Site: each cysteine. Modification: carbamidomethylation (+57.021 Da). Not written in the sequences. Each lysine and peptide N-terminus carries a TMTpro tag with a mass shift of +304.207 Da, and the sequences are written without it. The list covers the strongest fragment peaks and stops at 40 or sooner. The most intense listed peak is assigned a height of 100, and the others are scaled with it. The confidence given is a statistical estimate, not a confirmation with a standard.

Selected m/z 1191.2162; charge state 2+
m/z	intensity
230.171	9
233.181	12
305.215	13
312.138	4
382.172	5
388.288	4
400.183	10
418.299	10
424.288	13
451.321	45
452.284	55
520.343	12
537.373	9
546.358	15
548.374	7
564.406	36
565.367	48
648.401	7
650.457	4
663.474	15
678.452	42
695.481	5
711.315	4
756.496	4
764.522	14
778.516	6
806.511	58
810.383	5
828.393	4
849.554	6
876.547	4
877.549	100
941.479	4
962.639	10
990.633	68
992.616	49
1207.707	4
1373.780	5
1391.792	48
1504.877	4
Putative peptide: FILQAIPSSQPMTVLK
How sure: almost certain, 99%
Mods: only the fixed ones
Formula: C98[13C]14H187N21[15N]4O28S
Precursor error: +5.4 ppm
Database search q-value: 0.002
Ion assignments: {"b5+": 877.549, "b6+": 990.633, "b4+": 806.511, "b1+": 452.284, "y6+": 992.616, "b2+": 565.367, "y10+": 1391.792, "y1+": 451.321, "b3+": 678.452, "y2+": 564.406, "y3+": 663.474, "y4+": 764.522, "tag ion": 305.215, "a1+": 424.288, "internal PSSQ": 400.183, "a6+": 962.639, "a2+": 537.373, "a4+": 778.516, "a5+": 849.554, "y10-H2O+": 1373.780, "y8+": 1207.707, "y11+": 1504.877, "a3+": 650.457}

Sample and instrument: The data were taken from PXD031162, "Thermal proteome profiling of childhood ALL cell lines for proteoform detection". Sample: Homo sapiens. Recorded for this sample: material: cells; health: childhood B cell precursor acute lymphoblastic leukemia; extract: soluble protein after heat treatment; fraction: 56. The sample was digested using trypsin. Acquisition: HCD on Q Exactive HF.